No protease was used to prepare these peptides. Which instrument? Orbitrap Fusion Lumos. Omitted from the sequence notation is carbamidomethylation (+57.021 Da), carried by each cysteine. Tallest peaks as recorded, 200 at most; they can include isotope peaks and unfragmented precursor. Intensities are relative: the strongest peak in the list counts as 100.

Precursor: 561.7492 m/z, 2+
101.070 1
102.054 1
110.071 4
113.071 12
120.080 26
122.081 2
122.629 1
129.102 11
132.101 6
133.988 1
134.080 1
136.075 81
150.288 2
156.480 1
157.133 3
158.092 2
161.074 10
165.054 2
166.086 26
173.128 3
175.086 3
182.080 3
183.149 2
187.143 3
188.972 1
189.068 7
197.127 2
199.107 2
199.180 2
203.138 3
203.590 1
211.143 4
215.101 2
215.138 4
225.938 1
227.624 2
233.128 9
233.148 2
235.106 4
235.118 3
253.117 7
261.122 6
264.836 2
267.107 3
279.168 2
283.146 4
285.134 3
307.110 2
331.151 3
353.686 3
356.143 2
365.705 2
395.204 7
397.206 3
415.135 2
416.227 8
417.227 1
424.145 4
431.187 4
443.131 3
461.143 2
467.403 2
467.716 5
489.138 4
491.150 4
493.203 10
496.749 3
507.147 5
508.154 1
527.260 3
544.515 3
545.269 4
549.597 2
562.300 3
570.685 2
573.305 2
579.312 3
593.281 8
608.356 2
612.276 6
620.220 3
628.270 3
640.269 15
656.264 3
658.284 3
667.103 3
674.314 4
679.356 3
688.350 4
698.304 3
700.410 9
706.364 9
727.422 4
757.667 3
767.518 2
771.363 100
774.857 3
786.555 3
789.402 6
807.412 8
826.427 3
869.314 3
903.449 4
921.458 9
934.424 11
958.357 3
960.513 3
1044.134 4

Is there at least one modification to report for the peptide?
Nope.

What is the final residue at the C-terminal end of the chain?
L/I, that is, leucine or isoleucine.

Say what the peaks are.
mz,ion
132.10,y1
279.17,y2
416.23,y3
545.27,y4
674.31,y5
771.36,y6
934.42,y7
467.72,y7++
189.07,b2
527.26,y4-H2O
161.07,a2
233.13,internal YP-CO
261.12,internal YP
267.11,internal EH
285.13,internal HF
356.14,internal PEE
493.20,internal PEEH
640.27,internal PEEHF
102.05,Imm-E
110.07,Imm-H
120.08,Imm-F
136.08,Imm-Y
417.23,y3 13C

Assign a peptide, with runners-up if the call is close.
1) GMYPEEHFI | 99%

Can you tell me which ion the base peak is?
m/z 771.363 is due to y6, that is, the last 6 residues (PEEHFI), charge 1+.

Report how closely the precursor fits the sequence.
Calculated m/z: 561.7499; error: -1.2 ppm.

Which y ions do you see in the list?
y1, y2, y3, y4, y5, y6 and y7.

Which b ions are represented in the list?
b2.